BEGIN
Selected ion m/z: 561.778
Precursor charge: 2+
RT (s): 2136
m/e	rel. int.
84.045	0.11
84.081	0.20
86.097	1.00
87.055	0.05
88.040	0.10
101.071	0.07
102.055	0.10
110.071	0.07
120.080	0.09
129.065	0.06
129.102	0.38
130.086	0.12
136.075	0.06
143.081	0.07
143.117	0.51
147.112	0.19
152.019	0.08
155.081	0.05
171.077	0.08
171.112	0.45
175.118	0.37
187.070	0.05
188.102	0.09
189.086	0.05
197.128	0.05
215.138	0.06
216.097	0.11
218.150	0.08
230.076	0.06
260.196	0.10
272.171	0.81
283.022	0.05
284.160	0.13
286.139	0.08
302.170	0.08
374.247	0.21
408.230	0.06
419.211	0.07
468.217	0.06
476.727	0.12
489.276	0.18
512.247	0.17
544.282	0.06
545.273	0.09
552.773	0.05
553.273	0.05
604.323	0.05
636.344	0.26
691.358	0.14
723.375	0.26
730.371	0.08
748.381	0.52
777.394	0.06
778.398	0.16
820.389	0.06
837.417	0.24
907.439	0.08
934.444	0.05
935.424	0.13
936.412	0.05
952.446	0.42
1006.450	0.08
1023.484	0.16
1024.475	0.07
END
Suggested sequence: VADNSFDAKR
Confidence in the match: 99%
Chemical formula: C47H75N15O17
Calculated mass: 1121.5465 Da
Intensity explained: 45%
Backbone bonds with an ion: 8 of 9
Observed mass: 1121.541 Da
Order taken from the database: A8-K9
Peak annotations:
  84.08 imm. K-NH3
  87.06 imm. N
  88.04 imm. D
  120.08 imm. F
  143.12 a2
  171.11 b2
  175.12 y1
  187.07 int. AD
  230.08 int. DN
  286.14 b3
  374.25 y3
  419.21 y7++
  468.22 y8-NH3++
  476.73 y8++
  489.28 y4
  512.25 y9++
  552.77 p-H2O++
  553.27 p-H2O++ 13C
  636.34 y5
  723.38 y6
  820.39 y7-NH3
  837.42 y7
  935.42 y8-NH3
  952.45 y8
  1006.45 y9-NH3
  1023.48 y9

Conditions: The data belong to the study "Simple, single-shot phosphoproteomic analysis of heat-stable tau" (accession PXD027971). Species in the dataset: Macaca mulatta and Rattus norvegicus. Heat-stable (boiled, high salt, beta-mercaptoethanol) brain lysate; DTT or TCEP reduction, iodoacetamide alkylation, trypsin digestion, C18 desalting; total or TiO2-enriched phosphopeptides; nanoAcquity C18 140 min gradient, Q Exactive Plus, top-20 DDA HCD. Sample details: material: dorsolateral prefrontal cortex; time: 25.3 years of age; age group: aged; extract: heat-stable fraction, total lysate (unenriched). Digest: trypsin.